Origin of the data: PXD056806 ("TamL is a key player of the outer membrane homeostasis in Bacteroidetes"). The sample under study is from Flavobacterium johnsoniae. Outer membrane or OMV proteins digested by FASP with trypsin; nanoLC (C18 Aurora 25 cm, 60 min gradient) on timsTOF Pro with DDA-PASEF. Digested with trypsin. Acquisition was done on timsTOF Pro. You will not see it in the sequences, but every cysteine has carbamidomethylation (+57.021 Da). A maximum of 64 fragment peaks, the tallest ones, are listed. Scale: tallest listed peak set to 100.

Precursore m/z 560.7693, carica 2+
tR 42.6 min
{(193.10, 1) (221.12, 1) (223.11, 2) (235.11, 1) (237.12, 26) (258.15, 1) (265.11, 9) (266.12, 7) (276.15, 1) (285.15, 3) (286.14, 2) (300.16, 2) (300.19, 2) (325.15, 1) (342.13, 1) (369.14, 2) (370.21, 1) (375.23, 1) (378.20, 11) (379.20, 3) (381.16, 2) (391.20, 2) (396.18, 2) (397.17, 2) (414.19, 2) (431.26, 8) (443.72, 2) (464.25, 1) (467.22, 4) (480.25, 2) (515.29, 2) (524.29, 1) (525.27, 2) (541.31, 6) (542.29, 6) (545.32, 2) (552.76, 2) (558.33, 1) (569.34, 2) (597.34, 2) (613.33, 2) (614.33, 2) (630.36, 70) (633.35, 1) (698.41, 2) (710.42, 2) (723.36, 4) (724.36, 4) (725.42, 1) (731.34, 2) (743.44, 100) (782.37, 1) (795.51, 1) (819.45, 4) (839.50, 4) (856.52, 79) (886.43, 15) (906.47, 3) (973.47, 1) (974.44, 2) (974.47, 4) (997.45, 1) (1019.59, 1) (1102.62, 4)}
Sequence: FSYYGINEK
Certainty: high
Monoisotopic mass: 1119.5237 Da
Precursor error: +0.3 ppm
Explained intensity: 8%
Cleavages seen: 5 of 8
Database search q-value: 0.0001
Observed mass: 1119.524 Da
Stretches of unproven order: Y4-I6, E8-K9
Annotated peaks: 235.11 b2+ | 258.15 y2-H2O+ | 276.15 y2+ | 443.72 y7++ | 542.29 y5-H2O+ | 723.36 y6+ | 731.34 b6+ | 886.43 y7+ | 973.47 y8+
Further peaks fit a co-eluting peptide: TYIIAQNGLK (2+, m/z 560.82): 378.20 b3+ | 431.26 y4+ | 630.36 y6+ | 743.44 y7+ | 856.52 y8+ | 1019.59 y9+